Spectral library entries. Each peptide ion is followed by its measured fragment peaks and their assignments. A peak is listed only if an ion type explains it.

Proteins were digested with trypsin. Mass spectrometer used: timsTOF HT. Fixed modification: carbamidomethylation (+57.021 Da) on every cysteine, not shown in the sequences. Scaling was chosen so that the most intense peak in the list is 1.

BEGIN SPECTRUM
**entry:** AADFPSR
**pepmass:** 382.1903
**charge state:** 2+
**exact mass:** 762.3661
ProductMz,RelativeIntensity,label
245.126,0.06,y2-NH3
258.111,0.07,b3
262.155,0.05,y2
337.671,0.05,y6-H2O 2+
341.196,0.07,y3-H2O
342.180,0.13,y3-NH3
359.206,0.40,y3
488.261,0.16,y4-H2O
489.245,0.05,y4-NH3
506.275,0.91,y4
621.300,1.00,y5
674.326,0.05,y6-H2O
692.334,0.31,y6
END SPECTRUM
Est. probability: 0.99

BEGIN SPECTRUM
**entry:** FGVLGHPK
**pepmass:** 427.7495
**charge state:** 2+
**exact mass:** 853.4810
ProductMz,RelativeIntensity,label
244.167,0.11,y2
304.163,0.03,b3
308.172,0.11,internal LGH
325.705,0.06,y6 2+
419.239,0.04,p-NH3 2+
438.245,0.32,y4
551.330,0.63,y5
650.399,0.47,y6
707.421,1.00,y7
END SPECTRUM
Est. probability: 0.99